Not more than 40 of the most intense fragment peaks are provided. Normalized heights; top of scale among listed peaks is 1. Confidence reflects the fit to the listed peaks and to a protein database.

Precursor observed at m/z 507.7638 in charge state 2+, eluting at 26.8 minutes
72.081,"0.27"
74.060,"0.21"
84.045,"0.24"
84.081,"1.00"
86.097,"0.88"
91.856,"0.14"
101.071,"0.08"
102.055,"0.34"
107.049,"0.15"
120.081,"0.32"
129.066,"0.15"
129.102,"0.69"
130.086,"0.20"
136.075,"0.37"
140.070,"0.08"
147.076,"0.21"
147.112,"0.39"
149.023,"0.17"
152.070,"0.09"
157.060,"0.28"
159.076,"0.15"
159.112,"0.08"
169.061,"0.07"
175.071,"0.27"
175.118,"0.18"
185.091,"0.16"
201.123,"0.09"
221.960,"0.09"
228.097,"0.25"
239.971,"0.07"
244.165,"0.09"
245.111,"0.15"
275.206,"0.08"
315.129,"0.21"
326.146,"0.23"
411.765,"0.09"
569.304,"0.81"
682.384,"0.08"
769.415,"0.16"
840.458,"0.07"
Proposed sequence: SSASLPNNPK
Reliability: almost certain, 99%
Modified residues: none
Formula: C42H71N13O16
Calculated monoisotopic mass: 1013.5142 Da
Error: -1.1 ppm
Backbone bonds with an ion: 6 of 9
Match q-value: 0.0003
From protein: DNA polymerase epsilon catalytic subunit A (POL2, P21951)
Residues: 1379-1388
Organism: Saccharomyces cerevisiae
Fragment matches: 84.081 immonium K-NH3; 86.097 immonium L/I; 129.102 y1-H2O; 130.086 y1-NH3; 147.076 a2; 147.112 y1; 157.060 b2-H2O; 159.076 int. SA; 175.071 b2; 201.123 int. SL; 228.097 b3-H2O; 244.165 y2; 315.129 b4-H2O; 326.146 int. PNN; 569.304 y5; 682.384 y6; 769.415 y7; 840.458 y8

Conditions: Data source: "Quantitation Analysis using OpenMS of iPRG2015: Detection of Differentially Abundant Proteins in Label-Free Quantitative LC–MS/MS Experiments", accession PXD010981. Sample species: Saccharomyces cerevisiae. Benchmark study testing how statistical analysis affects the detection of differentially abundant proteins in label-free LC-MS/MS. Four samples with a constant yeast tryptic digest background were spiked with six proteins at different known amounts, and each sample was analysed in three acquisitions. This project holds the OpenMS analysis exported to mzTab. The sample: strain: S288c (ATCC 204508); material: tryptic digest of whole cells with spiked-in protein digests; spike-in mixture: sample 1. The protease here was trypsin. MS instrument: Q Exactive | fragmentation: HCD.